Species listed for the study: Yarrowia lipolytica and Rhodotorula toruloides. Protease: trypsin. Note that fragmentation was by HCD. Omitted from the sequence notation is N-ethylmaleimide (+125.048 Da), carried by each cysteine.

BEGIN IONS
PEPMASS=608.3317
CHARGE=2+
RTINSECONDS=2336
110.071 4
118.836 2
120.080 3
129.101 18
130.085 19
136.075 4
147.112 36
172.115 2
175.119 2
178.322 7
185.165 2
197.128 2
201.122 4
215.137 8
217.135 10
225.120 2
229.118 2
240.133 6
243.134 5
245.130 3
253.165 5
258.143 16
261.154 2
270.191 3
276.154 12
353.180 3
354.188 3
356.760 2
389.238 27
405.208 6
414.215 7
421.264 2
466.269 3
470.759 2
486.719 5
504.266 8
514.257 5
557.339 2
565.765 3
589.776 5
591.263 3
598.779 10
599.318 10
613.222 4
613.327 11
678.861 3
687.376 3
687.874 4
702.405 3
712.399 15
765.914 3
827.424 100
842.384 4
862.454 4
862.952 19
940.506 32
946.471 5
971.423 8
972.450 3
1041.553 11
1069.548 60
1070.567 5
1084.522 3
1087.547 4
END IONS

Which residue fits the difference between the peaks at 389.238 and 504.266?
The residue matching the gap of 115.028 is aspartate (D), residue mass 115.027.

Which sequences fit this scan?
LRDEVVDLEK (prob. 0.99)

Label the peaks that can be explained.
147.11 [y1]; 276.15 [y2]; 389.24 [y3]; 504.27 [y4]; 702.41 [y6]; 946.47 [y8]; 270.19 [b2]; 514.26 [b4]; 613.33 [b5]; 712.40 [b6]; 827.42 [b7]; 414.22 [b7^2]; 940.51 [b8]; 470.76 [b8^2]; 1069.55 [b9]; 129.10 [y1-18]; 130.09 [y1-17]; 258.14 [y2-18]; 253.17 [b2-17]; 405.21 [b7-18^2]; 1041.55 [a9]; 599.32 [prec-18^2]; 201.12 [EV-28 internal]; 215.14 [LE-28 internal]; 225.12 [LE-18 internal]; 229.12 [EV internal]; 243.13 [LE internal]